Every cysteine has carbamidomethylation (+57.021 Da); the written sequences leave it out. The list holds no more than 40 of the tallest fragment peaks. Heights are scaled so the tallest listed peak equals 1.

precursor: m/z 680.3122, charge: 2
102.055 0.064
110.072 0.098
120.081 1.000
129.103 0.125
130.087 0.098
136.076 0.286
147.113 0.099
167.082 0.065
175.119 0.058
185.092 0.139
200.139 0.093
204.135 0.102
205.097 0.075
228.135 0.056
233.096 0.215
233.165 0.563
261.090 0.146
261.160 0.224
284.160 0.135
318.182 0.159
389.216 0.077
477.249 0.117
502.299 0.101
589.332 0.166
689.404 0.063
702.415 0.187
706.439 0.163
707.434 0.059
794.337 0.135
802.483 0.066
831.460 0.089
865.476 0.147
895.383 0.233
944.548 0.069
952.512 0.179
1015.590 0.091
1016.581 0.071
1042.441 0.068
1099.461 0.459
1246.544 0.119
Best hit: IFGFTDSDCIGK
Estimated confidence: probable, 90%
PTMs: only the fixed ones; Molecular formula: C60H90N14O20S; Monoisotopic mass: 1358.6177 Da; Error: -5.7 ppm; Intensity explained: 48%; Cleavages seen: 8 of 11; Protein's organism: Homo sapiens; Neutral mass: 1358.610 Da; Order not fixed by the main ion series: D6-D8, C9-I10
Matched peaks: {"147.11": "y1 +K", "204.14": "y2 +G", "477.25": "y4 +CI", "794.34": "y7 +DSD", "895.38": "y8 +T", "1042.44": "y9 +F", "1246.54": "y11 +FG", "261.16": "b2 +IF", "318.18": "b3 +G", "129.10": "y1-18", "130.09": "y1-17", "233.17": "a2", "205.10": "internal FG", "120.08": "imm. F"}

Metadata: This sample is of Homo sapiens origin. Sample details: run type: fraction series; strain: Hep3B; material: cells; health: hepatocellular carcinoma; method: Q Exactive, data-dependent LC-MS/MS; fraction: fraction 11. Method used for fragmentation: HCD.